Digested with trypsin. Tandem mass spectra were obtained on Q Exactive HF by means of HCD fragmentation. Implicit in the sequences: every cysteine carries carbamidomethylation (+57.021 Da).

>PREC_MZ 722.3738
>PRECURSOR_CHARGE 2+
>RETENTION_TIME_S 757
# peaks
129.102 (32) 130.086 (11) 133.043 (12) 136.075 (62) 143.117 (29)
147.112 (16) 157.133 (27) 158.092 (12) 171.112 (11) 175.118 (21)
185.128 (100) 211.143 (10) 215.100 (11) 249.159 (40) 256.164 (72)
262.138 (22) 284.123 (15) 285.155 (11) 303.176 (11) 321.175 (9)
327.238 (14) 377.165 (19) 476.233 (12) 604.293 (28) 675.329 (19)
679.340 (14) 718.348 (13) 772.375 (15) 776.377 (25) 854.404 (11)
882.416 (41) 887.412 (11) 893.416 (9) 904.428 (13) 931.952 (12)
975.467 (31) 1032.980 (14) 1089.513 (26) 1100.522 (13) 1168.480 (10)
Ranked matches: {"IAAVNAQTAGAVDDK": "99%"}
Mods: none | Calculated mass: 1442.7365 Da | Matched intensity: 60% | Measured neutral mass: 1442.733 Da | Order not fixed by the main ion series: I1-A2, G10-A11
Assigned peaks: 129.102 (y1-H2O), 130.086 (y1-NH3), 143.117 (int(AV-CO)), 147.112 (y1), 157.133 (a2), 171.112 (int(AV)), 185.128 (b2), 215.100 (int(VD)), 256.164 (b3), 262.138 (y2), 285.155 (int(AVN)), 377.165 (y3), 476.233 (y4), 604.293 (y6), 675.329 (y7), 776.377 (y8), 887.412 (y9-NH3), 904.428 (y9), 975.467 (y10), 1089.513 (y11)